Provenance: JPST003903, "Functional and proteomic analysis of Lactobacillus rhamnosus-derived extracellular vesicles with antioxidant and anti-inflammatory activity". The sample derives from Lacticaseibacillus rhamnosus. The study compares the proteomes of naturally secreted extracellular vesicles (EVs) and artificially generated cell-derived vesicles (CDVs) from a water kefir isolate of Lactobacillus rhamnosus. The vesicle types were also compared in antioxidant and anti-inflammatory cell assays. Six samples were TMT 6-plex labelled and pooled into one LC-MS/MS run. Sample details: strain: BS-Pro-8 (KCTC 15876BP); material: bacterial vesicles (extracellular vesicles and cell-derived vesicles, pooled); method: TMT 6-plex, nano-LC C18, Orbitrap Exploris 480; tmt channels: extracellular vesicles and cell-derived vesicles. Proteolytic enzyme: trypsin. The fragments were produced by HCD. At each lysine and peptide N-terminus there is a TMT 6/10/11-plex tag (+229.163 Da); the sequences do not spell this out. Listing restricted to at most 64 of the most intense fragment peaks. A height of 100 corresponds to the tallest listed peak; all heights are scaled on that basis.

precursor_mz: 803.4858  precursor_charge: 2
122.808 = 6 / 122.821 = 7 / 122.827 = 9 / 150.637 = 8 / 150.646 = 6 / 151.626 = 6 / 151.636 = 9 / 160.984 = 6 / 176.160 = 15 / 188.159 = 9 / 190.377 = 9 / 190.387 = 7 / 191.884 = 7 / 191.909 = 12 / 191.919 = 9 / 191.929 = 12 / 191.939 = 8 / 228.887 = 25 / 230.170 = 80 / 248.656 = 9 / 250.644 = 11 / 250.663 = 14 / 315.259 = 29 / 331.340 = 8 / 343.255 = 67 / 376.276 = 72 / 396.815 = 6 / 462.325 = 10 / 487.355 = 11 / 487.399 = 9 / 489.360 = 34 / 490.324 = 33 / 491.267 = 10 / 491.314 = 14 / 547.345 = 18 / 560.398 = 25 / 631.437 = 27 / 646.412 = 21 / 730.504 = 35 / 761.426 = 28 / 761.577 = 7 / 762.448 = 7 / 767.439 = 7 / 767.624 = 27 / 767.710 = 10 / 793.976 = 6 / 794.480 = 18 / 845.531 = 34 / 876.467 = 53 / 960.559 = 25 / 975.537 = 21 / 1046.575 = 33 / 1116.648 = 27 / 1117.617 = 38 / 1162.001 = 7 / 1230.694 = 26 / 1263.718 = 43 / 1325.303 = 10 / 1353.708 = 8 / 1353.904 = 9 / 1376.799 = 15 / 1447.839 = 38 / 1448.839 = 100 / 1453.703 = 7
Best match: LFGVDDVAAIK 0.99
Elemental formula: C69[13C]8H126N14[15N]2O20
Calculated monoisotopic mass: 1604.9543 Da
Explained intensity: 58%
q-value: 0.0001
Observed mass: 1604.957 Da
Order not fixed by the main ion series: none
Assigned peaks:
122.808 = 6 "?" / 122.821 = 7 "?" / 122.827 = 9 "?" / 150.637 = 8 "?" / 150.646 = 6 "?" / 151.626 = 6 "?" / 151.636 = 9 "?" / 160.984 = 6 "?" / 176.160 = 15 "?" / 188.159 = 9 "?" / 190.377 = 9 "?" / 190.387 = 7 "?" / 191.884 = 7 "?" / 191.909 = 12 "?" / 191.919 = 9 "?" / 191.929 = 12 "?" / 191.939 = 8 "?" / 228.887 = 25 "?" / 230.170 = 80 "intact tag" / 248.656 = 9 "?" / 250.644 = 11 "?" / 250.663 = 14 "?" / 315.259 = 29 "a1" / 331.340 = 8 "?" / 343.255 = 67 "b1" / 376.276 = 72 "y1" / 396.815 = 6 "?" / 462.325 = 10 "a2" / 487.355 = 11 "?" / 487.399 = 9 "?" / 489.360 = 34 "y2" / 490.324 = 33 "b2" / 491.267 = 10 "?" / 491.314 = 14 "?" / 547.345 = 18 "b3" / 560.398 = 25 "y3" / 631.437 = 27 "y4" / 646.412 = 21 "b4" / 730.504 = 35 "y5" / 761.426 = 28 "?" / 761.577 = 7 "?" / 762.448 = 7 "?" / 767.439 = 7 "?" / 767.624 = 27 "?" / 767.710 = 10 "?" / 793.976 = 6 "?" / 794.480 = 18 "p-H2O 2+" / 845.531 = 34 "y6" / 876.467 = 53 "b6" / 960.559 = 25 "y7" / 975.537 = 21 "b7" / 1046.575 = 33 "b8" / 1116.648 = 27 "y9" / 1117.617 = 38 "b9" / 1162.001 = 7 "?" / 1230.694 = 26 "b10" / 1263.718 = 43 "y10" / 1325.303 = 10 "?" / 1353.708 = 8 "?" / 1353.904 = 9 "?" / 1376.799 = 15 "?" / 1447.839 = 38 "?" / 1448.839 = 100 "?" / 1453.703 = 7 "?"